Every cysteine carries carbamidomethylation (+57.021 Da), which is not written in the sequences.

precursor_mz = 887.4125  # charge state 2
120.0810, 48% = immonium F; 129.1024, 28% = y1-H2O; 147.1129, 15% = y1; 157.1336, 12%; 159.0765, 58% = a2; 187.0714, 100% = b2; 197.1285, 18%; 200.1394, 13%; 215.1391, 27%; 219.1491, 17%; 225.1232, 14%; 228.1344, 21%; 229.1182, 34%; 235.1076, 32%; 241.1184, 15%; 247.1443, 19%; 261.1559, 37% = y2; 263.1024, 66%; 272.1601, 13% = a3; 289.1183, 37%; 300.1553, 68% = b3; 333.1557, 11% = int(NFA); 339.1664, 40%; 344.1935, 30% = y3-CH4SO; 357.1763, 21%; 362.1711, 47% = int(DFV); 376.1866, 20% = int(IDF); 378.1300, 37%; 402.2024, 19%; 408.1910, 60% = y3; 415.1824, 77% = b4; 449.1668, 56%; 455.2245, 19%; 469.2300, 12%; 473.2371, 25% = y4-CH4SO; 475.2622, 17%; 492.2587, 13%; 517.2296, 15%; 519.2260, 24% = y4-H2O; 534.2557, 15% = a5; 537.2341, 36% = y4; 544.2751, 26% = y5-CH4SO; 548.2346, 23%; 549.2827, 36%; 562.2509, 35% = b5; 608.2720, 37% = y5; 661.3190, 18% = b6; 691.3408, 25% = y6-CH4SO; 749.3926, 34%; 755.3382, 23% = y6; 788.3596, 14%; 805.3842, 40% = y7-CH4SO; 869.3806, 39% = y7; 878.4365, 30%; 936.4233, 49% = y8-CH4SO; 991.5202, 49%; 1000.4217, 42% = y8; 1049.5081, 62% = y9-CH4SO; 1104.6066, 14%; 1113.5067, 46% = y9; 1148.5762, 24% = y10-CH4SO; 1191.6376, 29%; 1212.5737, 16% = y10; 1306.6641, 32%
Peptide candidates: {"DAIDFVLMNFAEM[Oxidation]NK": "99%"}
Molecular formula: C78H120N18O25S2
Calculated monoisotopic mass: 1772.8113 Da
Mass error: -0.5 ppm
Backbone bonds with an ion: 13 of 14
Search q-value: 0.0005
Order taken from the database: D1-A2

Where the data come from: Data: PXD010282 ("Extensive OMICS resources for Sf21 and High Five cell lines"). The study covers Spodoptera frugiperda and Trichoplusia ni. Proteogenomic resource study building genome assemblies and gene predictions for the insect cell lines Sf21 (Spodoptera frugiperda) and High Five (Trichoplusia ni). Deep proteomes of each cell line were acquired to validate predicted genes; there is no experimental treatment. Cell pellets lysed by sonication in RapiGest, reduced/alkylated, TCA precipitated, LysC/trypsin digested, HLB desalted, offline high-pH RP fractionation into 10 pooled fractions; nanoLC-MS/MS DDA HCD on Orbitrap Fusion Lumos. Experimental condition: strain: Sf21; material: cells; extract: tryptic peptides, high pH reversed-phase prefractionated; method: MaxQuant Andromeda peak list, HCD FTMS. Proteins were digested with trypsin. Where isotope peaks gave a fragment's charge, it was converted to its singly charged m/z.